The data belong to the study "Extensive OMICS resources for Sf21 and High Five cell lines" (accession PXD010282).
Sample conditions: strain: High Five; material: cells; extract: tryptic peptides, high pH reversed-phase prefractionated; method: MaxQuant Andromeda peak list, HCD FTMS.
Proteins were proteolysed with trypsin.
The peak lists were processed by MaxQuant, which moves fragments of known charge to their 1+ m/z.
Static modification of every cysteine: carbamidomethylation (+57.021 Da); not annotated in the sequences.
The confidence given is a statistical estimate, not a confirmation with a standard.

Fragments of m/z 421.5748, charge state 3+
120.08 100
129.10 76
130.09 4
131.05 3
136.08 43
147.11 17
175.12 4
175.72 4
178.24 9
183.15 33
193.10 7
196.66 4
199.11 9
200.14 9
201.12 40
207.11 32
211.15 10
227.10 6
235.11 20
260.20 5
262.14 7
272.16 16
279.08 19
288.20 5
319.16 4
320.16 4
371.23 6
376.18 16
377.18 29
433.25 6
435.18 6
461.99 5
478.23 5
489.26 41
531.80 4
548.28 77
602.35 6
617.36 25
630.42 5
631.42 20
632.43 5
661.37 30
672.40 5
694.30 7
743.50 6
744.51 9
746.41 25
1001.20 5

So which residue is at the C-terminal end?
K = lysine.

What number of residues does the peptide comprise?
Residues: 10.

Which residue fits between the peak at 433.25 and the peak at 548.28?
Difference 115.03, in line with aspartate (D) (residue mass 115.03).

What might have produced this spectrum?
* RYLDLILNDK 99%

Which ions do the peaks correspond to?
548.28 -> b4, 129.10 -> y1-H2O, 136.08 -> imm(Y), 489.26 -> y4, 661.37 -> b5, 147.11 -> y1, 376.18 -> y3, 262.14 -> y2, 602.35 -> y5, 433.25 -> b3, 130.09 -> y1-NH3